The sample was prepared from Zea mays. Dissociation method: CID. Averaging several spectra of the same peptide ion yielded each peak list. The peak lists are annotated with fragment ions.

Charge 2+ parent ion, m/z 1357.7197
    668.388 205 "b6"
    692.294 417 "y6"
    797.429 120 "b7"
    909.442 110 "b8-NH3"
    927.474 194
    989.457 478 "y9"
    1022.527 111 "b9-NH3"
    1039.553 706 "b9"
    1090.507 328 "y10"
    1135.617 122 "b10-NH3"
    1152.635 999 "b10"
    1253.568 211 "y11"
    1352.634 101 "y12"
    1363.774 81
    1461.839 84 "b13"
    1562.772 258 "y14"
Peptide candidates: {"LLIDNVEELLPIVYTPTVGEAC[Carbamidomethyl]QK": "probable"}
Chemical formula: C122H200N28O39S; Bonds covered: 9 of 23